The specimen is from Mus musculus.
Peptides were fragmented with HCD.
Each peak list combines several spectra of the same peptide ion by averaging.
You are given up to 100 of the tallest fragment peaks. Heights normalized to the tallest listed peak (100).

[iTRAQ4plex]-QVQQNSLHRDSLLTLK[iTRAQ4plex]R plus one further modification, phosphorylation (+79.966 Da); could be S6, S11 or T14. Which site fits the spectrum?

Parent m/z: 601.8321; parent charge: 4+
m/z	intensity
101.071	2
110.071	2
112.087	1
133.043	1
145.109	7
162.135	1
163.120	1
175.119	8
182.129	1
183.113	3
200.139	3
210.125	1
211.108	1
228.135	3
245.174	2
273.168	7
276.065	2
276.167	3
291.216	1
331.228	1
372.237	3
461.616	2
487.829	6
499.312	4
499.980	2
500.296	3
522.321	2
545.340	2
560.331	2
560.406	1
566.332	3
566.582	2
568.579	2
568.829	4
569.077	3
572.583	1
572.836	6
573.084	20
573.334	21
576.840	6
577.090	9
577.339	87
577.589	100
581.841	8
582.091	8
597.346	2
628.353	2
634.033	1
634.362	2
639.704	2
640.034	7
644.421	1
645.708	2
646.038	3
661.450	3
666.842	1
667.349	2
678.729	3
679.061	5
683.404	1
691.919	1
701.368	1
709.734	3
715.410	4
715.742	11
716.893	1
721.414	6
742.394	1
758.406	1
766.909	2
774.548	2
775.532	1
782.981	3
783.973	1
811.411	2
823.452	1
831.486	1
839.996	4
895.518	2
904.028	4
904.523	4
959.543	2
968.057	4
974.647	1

The peptide is [iTRAQ4plex]-QVQQNS[Phospho]LHRDSLLTLK[iTRAQ4plex]R, with the modification on S6. What is seen for y10³⁺ at 461.616, y7²⁺ at 487.829 and y11³⁺ at 499.312 fits S6 and does not fit S11. A modification at S6 accounts for y7²⁺ at 487.829, y11³⁺ at 499.312 and y4 at 661.450, whereas one at T14 does not.

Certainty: 0.99
Ions assigned: y1 (175.119), y3 (560.406), y4 (661.450), y4²⁺ (331.228), y7 (974.647), y7²⁺ (487.829), y8²⁺ (545.340), y10²⁺ (691.919), y10³⁺ (461.616), y11³⁺ (499.312), b1 (273.168), b2 (372.237), b3 (500.296), b4 (628.353), b5 (742.394), y4-NH3 (644.421), y10-NH3²⁺ (683.404), y12-H3PO4²⁺ (782.981), y13-H3PO4²⁺ (839.996), y14-H3PO4²⁺ (904.028), y15-H3PO4²⁺ (968.057), b6-H3PO4 (811.411), b10-H3PO4²⁺ (666.842), b12-H3PO4²⁺ (766.909), b13-H3PO4²⁺ (823.452), a1 (245.174), precursor-H3PO4⁴⁺ (577.339), immonium Q (101.071), immonium H (110.071), immonium R-NH3 (112.087), intact tag (145.109), precursor-H3PO4⁴⁺+i (577.589), b10-H3PO4²⁺+i (667.349), y14-H3PO4²⁺+i (904.523)